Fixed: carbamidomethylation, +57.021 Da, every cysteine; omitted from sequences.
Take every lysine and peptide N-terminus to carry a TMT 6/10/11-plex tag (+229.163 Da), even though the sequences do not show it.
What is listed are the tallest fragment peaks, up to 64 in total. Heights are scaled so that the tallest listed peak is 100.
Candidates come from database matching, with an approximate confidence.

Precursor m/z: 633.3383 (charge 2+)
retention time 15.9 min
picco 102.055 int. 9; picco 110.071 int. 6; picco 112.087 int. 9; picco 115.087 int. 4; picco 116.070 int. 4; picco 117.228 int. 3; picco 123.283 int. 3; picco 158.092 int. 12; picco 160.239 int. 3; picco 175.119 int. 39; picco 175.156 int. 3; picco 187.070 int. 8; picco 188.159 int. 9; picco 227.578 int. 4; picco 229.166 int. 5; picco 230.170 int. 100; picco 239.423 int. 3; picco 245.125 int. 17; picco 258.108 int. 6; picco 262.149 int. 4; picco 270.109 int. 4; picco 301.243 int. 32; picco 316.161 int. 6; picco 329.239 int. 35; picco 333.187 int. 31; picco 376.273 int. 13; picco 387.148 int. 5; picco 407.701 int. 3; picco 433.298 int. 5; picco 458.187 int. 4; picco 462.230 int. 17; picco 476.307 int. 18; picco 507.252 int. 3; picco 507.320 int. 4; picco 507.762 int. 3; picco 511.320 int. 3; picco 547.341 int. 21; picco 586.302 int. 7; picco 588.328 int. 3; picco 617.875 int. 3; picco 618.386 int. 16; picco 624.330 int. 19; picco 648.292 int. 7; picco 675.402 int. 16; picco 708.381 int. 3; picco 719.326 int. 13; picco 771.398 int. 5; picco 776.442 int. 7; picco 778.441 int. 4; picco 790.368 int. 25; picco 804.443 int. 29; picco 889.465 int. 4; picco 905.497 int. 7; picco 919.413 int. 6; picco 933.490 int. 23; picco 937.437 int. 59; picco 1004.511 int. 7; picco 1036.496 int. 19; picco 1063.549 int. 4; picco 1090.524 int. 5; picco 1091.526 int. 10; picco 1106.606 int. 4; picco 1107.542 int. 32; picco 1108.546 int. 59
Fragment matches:
y1	175.119
y2	262.149
y3	333.187
y4	462.230
y6	648.292
y7	719.326
y8	790.368
y9	937.437
b1	329.239
b2	476.307
b3	547.341
b4	618.386
b5	675.402
b6	804.443
b7	933.490
b8	1004.511
y1-NH3	158.092
y2-NH3	245.125
y3-NH3	316.161
y9-H2O	919.413
a1	301.243
a7	905.497
precursor-H2O²⁺	624.330
int GE	187.070
int AGE	258.108
int AGEE	387.148
immonium E	102.055
immonium R-NH3	112.087
intact tag	230.170
Rank 1: VFAAGEEASR [0.99]
Elemental formula: C52[13C]4H89N14[15N]O18 | Intensity explained: 70% | Neutral mass: 1264.662 Da

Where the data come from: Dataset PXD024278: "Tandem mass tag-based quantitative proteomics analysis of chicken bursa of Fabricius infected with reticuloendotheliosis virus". This sample is of Gallus gallus origin. Sample details: strain: specific-pathogen-free chicken; material: bursa of Fabricius; fraction: 5. Protein cleavage by trypsin. MS instrument: Q Exactive Plus | fragmentation: HCD.